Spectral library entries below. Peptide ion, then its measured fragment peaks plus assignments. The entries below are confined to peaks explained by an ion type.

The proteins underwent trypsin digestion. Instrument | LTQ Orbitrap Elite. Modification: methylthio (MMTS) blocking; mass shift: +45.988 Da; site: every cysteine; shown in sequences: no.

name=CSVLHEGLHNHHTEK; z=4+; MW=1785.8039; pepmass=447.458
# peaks
• (110.070,3473) immonium H
• (122.009,3315) a1
• (129.101,1340) y1-H2O
• (130.085,812) y1-NH3
• (147.112,1557) y1
• (159.112,2446) int. SV-CO
• (187.107,1066) int. SV
• (209.041,1876) a2
• (252.109,800) int. HN
• (257.636,961) y4 2+
• (267.109,652) int. HE
• (276.152,642) y2
• (377.203,1502) y3
• (383.185,879) y6 2+
• (451.714,1026) y7 2+
• (484.575,9944) y12 3+
• (514.262,1323) y4
• (517.597,5889) y13 3+
• (536.768,1849) y9 2+
• (546.609,6657) y14 3+
• (592.284,1824) y10-H2O 2+
• (601.291,4305) y10 2+
• (651.315,1364) y5
• (660.812,2178) y11-H2O 2+
• (669.819,10000) y11 2+
• (717.354,1189) y12-H2O 2+
• (726.361,5697) y12 2+
• (765.363,1195) y6
Confidence in the match: 99%

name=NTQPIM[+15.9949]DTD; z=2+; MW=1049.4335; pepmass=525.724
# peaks
• (101.071,7646) immonium Q
• (134.045,4397) y1
• (183.150,2228) int. PI-CO
• (188.101,6997) a2
• (198.087,3696) b2-H2O
• (199.069,1862) b2-NH3
• (211.142,2307) int. PI
• (216.098,7207) b2
• (217.082,9175) y2-H2O
• (230.114,1849) int. TQ
• (235.093,6338) y2
• (261.125,726) int. IM[+15.9949]
• (263.071,7593) int. M[+15.9949]D
• (326.145,5962) b3-H2O
• (332.109,2664) y3-H2O
• (344.156,5137) b3
• (350.123,1234) y3
• (358.179,9150) int. PIM[+15.9949]
• (364.117,2228) int. M[+15.9949]DT
• (441.210,1941) b4
• (473.207,10000) int. PIM[+15.9949]D
• (479.145,3003) y4-H2O
• (497.155,2717) y4
• (536.280,2372) b5-H2O
• (554.294,3176) b5
• (574.255,2561) int. PIM[+15.9949]DT
• (643.293,2053) y6-CH4SO
• (684.302,1337) b6-NH3
• (689.282,4568) y6-H2O
• (701.329,1691) b6
• (707.292,3481) y6
• (799.327,1296) b7-NH3
• (816.353,1271) b7
Confidence in the match: 99%